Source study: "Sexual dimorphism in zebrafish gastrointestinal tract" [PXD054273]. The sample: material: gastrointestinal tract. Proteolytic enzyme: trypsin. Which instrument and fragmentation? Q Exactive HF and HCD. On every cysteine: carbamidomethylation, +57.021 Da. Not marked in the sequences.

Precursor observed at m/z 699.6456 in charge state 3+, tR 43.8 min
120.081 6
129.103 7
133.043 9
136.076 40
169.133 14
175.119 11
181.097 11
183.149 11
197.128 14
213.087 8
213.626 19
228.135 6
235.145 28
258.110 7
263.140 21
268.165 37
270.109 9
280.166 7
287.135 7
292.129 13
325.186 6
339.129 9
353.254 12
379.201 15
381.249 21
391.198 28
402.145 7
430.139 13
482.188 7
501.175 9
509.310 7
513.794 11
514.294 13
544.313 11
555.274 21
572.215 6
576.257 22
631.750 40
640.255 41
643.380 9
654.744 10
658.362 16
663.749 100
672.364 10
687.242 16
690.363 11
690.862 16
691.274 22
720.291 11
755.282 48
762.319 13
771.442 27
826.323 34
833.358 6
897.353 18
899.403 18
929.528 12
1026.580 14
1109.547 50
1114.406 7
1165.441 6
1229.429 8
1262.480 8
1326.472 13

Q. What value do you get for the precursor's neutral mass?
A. Evaluating 3 × (m/z − 1.00728) gives 2095.915 Da.

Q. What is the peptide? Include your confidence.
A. YVQPVALPN[Deamidated]GCAADGTM[Oxidation]CR
Conf.: 98%
Close rivals: -

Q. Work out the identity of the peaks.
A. y12²⁺ at 663.749, y6 at 755.282, y5 at 640.255, immonium Y at 136.076, y12-CH4SO²⁺ at 631.750, PVA internal at 268.165, y7 at 826.323, a2 at 235.145, b3 at 391.198, b7 at 771.442, y5-CH4SO at 576.257, b2 at 263.140, PVAL internal at 381.249, y8 at 897.353, b6 at 658.362, PV-CO internal at 169.133, PV internal at 197.128, y7-CH4SO at 762.319, PN[Deamidated]GC internal at 430.139, y1 at 175.119, y13²⁺ at 720.291, y12-H2O²⁺ at 654.744, PN[Deamidated]GCA internal at 501.175, immonium C(cam) at 133.043, PN[Deamidated]G internal at 270.109, y11 at 1229.429, PN[Deamidated] internal at 213.087, y10 at 1114.406, AAD internal at 258.110, y3 at 482.188, y8-CH4SO at 833.358, VQP internal at 325.186, VQ internal at 228.135, PN[Deamidated]GCAA internal at 572.215, y11-CH4SO at 1165.441

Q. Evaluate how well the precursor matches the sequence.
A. From the calculated m/z, 699.6448, an error of +1.2 ppm follows.

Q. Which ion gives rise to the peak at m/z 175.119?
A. The peak at m/z 175.119 is assigned to y1, which represents the last residue (R), charge 1+.

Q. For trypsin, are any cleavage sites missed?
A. Missed cleavages: none.